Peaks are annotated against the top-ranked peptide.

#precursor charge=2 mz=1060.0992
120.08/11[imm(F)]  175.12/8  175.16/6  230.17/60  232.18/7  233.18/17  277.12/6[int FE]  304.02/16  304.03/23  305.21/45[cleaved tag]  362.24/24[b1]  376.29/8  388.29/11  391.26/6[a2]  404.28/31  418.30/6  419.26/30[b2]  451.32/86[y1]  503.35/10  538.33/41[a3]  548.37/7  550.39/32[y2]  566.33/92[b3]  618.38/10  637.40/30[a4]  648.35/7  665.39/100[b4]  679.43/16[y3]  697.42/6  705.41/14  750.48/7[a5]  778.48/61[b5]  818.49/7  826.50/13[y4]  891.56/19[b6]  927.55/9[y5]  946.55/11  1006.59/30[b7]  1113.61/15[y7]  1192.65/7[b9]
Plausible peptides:
#1 (tmtpro)-GGFVLLDGETFEVK(tmtpro) (secure)
Formula: C86[13C]14H157N17[15N]4O28
Calculated monoisotopic mass: 2118.1858 Da

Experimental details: The material is from Rattus norvegicus. The sample: strain: Wistar (RjHan:WI), male; material: liver; fraction: 1. The digesting enzyme was trypsin. Peptides were fragmented with HCD and the spectra were recorded on Q Exactive HF.